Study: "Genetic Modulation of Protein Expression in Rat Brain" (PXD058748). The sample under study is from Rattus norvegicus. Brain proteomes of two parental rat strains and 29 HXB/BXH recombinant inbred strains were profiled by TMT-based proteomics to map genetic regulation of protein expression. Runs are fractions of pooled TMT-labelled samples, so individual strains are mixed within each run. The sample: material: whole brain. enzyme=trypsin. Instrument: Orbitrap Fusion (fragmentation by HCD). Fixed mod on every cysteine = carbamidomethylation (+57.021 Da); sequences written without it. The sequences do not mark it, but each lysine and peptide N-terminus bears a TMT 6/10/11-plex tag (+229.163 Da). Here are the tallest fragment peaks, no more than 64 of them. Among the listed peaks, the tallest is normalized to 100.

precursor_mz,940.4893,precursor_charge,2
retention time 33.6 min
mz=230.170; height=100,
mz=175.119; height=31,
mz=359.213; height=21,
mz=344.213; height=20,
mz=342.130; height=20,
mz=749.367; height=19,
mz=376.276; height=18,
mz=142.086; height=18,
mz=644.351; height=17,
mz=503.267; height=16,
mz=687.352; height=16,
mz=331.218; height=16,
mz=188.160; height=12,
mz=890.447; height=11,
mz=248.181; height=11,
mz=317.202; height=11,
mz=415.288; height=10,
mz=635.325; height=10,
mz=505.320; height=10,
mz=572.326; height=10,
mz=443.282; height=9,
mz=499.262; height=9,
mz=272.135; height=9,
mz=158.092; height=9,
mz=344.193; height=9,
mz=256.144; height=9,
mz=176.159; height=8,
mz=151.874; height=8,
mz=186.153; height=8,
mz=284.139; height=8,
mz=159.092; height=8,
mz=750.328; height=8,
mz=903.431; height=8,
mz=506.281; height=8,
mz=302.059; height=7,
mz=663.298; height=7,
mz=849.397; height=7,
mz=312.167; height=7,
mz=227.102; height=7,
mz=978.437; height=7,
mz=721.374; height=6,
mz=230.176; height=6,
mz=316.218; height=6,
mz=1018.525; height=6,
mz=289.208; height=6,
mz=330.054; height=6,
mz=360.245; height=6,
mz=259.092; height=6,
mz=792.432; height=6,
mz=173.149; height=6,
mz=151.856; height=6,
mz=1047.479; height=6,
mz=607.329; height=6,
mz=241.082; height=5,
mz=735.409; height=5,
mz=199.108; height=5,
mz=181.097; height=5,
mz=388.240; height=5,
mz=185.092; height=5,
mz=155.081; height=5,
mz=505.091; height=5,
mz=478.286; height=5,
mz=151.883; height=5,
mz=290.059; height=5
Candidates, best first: {"EFENLPGETEEK": "99%"}
Calculated mass: 1878.9617 Da
Intensity explained: 33%
Organism: Rattus norvegicus
Order not shown by the fragments: P6-E8, T9-E10
Explained peaks:
m/z 230.17: intact tag
m/z 331.22: a1
m/z 359.21: b1
m/z 376.28: y1
m/z 478.29: a2
m/z 505.32: y2
m/z 506.28: b2
m/z 607.33: a3
m/z 635.33: b3
m/z 721.37: a4
m/z 735.41: y4
m/z 749.37: b4
m/z 1018.53: y7